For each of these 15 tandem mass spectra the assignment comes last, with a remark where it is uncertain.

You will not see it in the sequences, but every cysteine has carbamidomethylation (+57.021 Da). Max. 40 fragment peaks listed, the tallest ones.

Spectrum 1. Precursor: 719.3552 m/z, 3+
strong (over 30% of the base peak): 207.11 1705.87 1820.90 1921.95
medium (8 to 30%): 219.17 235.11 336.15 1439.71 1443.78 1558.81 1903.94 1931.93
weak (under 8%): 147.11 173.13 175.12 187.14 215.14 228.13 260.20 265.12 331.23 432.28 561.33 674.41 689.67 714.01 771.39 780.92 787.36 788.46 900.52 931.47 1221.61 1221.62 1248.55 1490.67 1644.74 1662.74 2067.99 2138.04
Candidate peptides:
1) AYTN(+0.98)FDAERDALNIETAIK	very likely, 95%
Elemental formula: C94H146N24O34
Theoretical neutral mass: 2155.0433 Da
Precursor mass error: +0.2 ppm
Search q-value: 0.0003
Fragment matches: 147.11 = y1+ | 260.20 = y2+ | 331.23 = y3+ | 432.28 = y4+ | 561.33 = y5+ | 674.41 = y6+ | 788.46 = y7+ | 1443.78 = y13+ | 1558.81 = y14+ | 1705.87 = y15+ | 1820.90 = y16+ | 1921.95 = y17+ | 235.11 = b2+ | 336.15 = b3+ | 771.39 = y14-NH3++ | 1903.94 = y17-H2O+ | 2067.99 = y18-NH3+ | 207.11 = a2+ | 228.13 = int LN | 265.12 = int YT

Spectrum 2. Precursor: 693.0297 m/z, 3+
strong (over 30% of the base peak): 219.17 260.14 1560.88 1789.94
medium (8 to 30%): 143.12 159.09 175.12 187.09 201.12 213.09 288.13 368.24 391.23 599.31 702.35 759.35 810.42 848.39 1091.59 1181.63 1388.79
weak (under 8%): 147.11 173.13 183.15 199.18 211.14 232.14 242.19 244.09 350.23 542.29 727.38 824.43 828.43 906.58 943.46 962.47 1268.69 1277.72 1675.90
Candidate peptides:
1) TWNDPSVQQDIK(+14.02)FLPFK	long shot, 35%
2) anything else	likely, 65%
Fragment matches: 147.11 = y1+ | 391.23 = y3+ | 906.58 = y7+ | 1277.72 = y10+ | 1560.88 = y13+ | 1675.90 = y14+ | 1789.94 = y15+ | 288.13 = b2+ | 260.14 = a2+ | 183.15 = int LP-CO | 211.14 = int LP | 213.09 = int DP | 244.09 = int QD | 159.09 = Imm-W

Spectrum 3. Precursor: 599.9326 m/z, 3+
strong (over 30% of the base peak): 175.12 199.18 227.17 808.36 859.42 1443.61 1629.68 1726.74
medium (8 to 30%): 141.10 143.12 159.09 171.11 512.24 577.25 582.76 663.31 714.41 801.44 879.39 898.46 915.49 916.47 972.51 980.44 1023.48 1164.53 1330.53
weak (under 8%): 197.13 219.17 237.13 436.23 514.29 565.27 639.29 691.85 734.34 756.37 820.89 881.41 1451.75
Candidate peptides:
1) APWIEQEGPEYWDR + a sodium ion in place of a proton (+21.982 Da) (site open)	toss-up, 40%
2) anything else	toss-up, 60%
Fragment matches: 175.12 = y1+ | 639.29 = y4+ | 1330.53 = y10+ | 1443.61 = y11+ | 1629.68 = y12+ | 1726.74 = y13+ | 141.10 = a2+ | 159.09 = Imm-W

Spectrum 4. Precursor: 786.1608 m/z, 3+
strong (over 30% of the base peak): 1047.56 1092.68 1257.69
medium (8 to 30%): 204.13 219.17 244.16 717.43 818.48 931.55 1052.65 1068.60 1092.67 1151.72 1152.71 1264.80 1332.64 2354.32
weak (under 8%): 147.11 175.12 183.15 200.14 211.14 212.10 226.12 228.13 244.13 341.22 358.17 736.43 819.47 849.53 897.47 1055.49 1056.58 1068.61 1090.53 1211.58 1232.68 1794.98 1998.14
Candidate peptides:
1) LLGK(+14.02)VTIAQGGVLPNIQAVLLPK	long shot, 35%
2) anything else	likely, 65%
Fragment matches: 147.11 = y1+ | 244.16 = y2+ | 1092.68 = y10+ | 1052.65 = b11+ | 1151.72 = b12+ | 1264.80 = b13+

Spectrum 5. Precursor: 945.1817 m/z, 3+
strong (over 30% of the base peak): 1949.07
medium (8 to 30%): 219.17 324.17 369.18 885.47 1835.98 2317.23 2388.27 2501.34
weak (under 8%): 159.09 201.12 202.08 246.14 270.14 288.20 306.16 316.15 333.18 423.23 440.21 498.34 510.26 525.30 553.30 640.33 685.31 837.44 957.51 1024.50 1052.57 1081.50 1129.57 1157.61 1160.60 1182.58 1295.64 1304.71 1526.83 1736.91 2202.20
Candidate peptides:
1) VSHVSTGGGASLELLEGK(+14.02)VLPGVDALSNI	likely, 70%
2) VSHVSTGGGASLELLE(+14.02)GKVLPGVDALSNI	long shot, 15%
Positional isomers that this scan does not fully resolve.
Fragment matches under the best match: 246.14 = y2+ | 333.18 = y3+ | 885.47 = y9+ | 324.17 = b3+ | 423.23 = b4+ | 510.26 = b5+ | 306.16 = b6++ | 1182.58 = b13+ | 1295.64 = b14+ | 1736.91 = b18+ | 1835.98 = b19+ | 1949.07 = b20+ | 2202.20 = b23+ | 2317.23 = b24+ | 2388.27 = b25+ | 2501.34 = b26+ | 316.15 = y3-NH3+ | 201.12 = int SL | 202.08 = int SN | 369.18 = int PGVD | 440.21 = int PGVDA | 553.30 = int PGVDAL

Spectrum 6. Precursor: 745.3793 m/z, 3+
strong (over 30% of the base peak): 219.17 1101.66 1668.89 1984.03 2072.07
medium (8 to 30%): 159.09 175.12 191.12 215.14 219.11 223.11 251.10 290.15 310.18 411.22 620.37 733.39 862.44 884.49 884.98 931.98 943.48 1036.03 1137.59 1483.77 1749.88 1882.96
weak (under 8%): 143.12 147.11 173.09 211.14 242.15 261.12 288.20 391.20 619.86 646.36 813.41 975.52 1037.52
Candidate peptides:
1) YSTDVSVDEVK(+14.02)ALASLMTYK	likely, 75%
2) anything else	long shot, 25%
Fragment matches: 147.11 = y1+ | 310.18 = y2+ | 411.22 = y3+ | 813.41 = y7+ | 619.86 = y11++ | 1668.89 = y15+ | 884.49 = y16++ | 1882.96 = y17+ | 1984.03 = y18+ | 1036.03 = y19++ | 251.10 = b2+ | 733.39 = y13-NH3++ | 223.11 = a2+

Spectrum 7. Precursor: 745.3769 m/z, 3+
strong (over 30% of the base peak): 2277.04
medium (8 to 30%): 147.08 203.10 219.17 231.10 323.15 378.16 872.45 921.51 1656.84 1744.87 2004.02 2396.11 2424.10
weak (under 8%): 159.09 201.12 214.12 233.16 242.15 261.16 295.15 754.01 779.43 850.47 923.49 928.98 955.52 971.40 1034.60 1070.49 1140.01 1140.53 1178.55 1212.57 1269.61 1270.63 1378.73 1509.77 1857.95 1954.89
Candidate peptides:
1) TEFLSFMNTELAAFTK(+14.02)NQK	likely, 75%
2) TEFLSFMNTELAAFTKNQK(+14.02)	long shot, 5%
3) anything else	long shot, 20%
Positional isomers that this scan does not fully resolve.
Fragment matches under the best match: 779.43 = y6+ | 850.47 = y7+ | 921.51 = y8+ | 1034.60 = y9+ | 1378.73 = y12+ | 1509.77 = y13+ | 1656.84 = y14+ | 872.45 = y15++ | 928.98 = y16++ | 2004.02 = y17+ | 231.10 = b2+ | 378.16 = b3+ | 203.10 = a2+

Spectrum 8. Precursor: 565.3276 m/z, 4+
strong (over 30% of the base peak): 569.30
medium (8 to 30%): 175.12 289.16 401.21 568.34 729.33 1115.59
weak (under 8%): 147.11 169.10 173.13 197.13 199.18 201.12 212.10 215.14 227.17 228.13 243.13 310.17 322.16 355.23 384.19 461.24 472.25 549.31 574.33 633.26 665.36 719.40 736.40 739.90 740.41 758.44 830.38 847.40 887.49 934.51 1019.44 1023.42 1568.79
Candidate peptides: no peptide assigned

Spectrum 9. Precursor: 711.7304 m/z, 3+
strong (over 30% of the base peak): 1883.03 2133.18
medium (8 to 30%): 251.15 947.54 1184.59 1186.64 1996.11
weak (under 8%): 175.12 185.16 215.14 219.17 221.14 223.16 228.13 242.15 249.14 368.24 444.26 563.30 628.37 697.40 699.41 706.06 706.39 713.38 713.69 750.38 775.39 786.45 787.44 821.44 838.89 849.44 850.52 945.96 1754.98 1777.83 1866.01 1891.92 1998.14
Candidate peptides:
1) HLQLAIRN(+0.98)DEELNKLLGR	toss-up, 40%
2) anything else	toss-up, 60%
Fragment matches: 175.12 = y1+ | 1186.64 = y10+ | 1754.98 = y15+ | 1883.03 = y16+ | 1996.11 = y17+ | 251.15 = b2+ | 947.54 = b8+ | 1866.01 = y16-NH3+ | 223.16 = a2+ | 2133.18 = prec+

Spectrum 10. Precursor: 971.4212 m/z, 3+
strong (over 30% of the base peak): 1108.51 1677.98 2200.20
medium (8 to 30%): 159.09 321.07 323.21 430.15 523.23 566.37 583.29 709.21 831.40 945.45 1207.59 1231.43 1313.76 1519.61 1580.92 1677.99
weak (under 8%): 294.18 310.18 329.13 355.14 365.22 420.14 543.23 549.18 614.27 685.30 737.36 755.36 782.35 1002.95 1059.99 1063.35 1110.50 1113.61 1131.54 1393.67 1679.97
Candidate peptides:
1) SHSTQTLTCN(+0.98)SDGEWVYNTFCIYK	likely, 80%
2) anything else	long shot, 20%
Fragment matches: 310.18 = y2+ | 583.29 = y4+ | 831.40 = y6+ | 945.45 = y7+ | 1108.51 = y8+ | 1207.59 = y9+ | 1393.67 = y10+ | 755.36 = b7+ | 1519.61 = b14+ | 523.23 = b5-H2O+ | 737.36 = b7-H2O+ | 159.09 = Imm-W

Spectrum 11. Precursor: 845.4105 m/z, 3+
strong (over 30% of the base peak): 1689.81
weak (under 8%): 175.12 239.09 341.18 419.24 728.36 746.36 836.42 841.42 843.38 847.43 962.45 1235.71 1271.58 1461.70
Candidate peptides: no reliable match

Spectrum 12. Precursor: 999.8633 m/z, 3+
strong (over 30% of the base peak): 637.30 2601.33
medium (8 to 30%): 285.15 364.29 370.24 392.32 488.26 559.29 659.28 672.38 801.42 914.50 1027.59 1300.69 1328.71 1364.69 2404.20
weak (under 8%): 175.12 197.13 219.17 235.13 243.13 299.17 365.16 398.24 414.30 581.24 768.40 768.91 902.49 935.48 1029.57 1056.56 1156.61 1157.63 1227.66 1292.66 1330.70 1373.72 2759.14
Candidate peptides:
1) IGVGAPVYMAAVLEYLTAEILELAGNAAR, carrying a sodium ion in place of a proton (+21.982 Da) at an undetermined site	toss-up, 40%
2) anything else	toss-up, 60%
Fragment matches: 175.12 = y1+ | 488.26 = y5+ | 559.29 = y6+ | 672.38 = y7+ | 801.42 = y8+ | 914.50 = y9+ | 1027.59 = y10+ | 1156.61 = y11+ | 1227.66 = y12+ | 1328.71 = y13+ | 2404.20 = y22+ | 1300.69 = y24++ | 1364.69 = y26++ | 398.24 = b5+ | 370.24 = a5+ | 285.15 = int GVGA

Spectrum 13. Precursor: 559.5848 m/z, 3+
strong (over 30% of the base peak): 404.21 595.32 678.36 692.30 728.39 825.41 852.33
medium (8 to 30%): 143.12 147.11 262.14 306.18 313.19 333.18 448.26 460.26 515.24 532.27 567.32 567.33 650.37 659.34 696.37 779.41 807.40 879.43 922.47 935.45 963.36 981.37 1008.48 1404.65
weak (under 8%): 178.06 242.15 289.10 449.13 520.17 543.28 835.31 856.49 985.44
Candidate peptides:
1) YK(+14.02)AAFTECCQAADK	very likely, 85%
2) K(+14.02)YAAFTECCQAADK	long shot, 5%
The peaks leave doubt about the order of one residue pair.
Elemental formula: C71H109N19O24S2
Theoretical neutral mass: 1675.7334 Da
Precursor mass error: -0.5 ppm
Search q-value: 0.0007
Fragment matches under the best match: 147.11 = y1+ | 262.14 = y2+ | 333.18 = y3+ | 404.21 = y4+ | 532.27 = y5+ | 692.30 = y6+ | 852.33 = y7+ | 981.37 = y8+ | 306.18 = b2+ | 448.26 = b4+ | 595.32 = b5+ | 696.37 = b6+ | 825.41 = b7+ | 985.44 = b8+ | 515.24 = y5-NH3+ | 835.31 = y7-NH3+ | 963.36 = y8-H2O+ | 678.36 = b6-H2O+ | 807.40 = b7-H2O+ | 567.33 = a5+ | 289.10 = int CQ | 449.13 = int CCQ | 520.17 = int CCQA

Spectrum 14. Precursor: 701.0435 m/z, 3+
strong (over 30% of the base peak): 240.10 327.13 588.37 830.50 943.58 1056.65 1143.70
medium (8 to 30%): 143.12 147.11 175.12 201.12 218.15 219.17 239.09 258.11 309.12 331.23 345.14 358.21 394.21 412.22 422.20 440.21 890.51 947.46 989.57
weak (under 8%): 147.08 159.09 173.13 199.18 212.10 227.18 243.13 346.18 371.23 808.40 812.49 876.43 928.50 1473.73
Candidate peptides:
1) EK(+14.02)MVGGIAQIIAAQEEMLR	long shot, 30%
2) E(+14.02)KMVGGIAQIIAAQEEMLR	long shot, 5%
3) anything else	likely, 65%
Positional isomers that this scan does not fully resolve.
Fragment matches under the best match: 175.12 = y1+ | 876.43 = y7+ | 947.46 = y8+ | 928.50 = b9+

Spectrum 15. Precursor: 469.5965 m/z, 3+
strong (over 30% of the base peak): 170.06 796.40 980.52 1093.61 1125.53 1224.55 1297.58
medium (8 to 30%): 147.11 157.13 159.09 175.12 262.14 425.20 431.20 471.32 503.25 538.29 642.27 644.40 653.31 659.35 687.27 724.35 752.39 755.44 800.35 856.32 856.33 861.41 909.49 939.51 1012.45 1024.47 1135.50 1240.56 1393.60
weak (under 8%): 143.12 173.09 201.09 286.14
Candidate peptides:
1) EAILAIHK(+27.99)EAQR	very likely, 90%
Elemental formula: C61H103N19O19
Theoretical neutral mass: 1405.7678 Da
Precursor mass error: -0.1 ppm
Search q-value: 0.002
Fragment matches: 175.12 = y1+ | 503.25 = y4+ | 659.35 = y5+ | 796.40 = y6+ | 909.49 = y7+ | 980.52 = y8+ | 1093.61 = y9+ | 201.09 = b2+ | 173.09 = a2+

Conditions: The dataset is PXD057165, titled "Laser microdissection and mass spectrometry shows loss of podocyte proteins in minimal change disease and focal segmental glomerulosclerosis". organism=Homo sapiens. Peptides were produced with trypsin as the protease. The instrument was Q Exactive.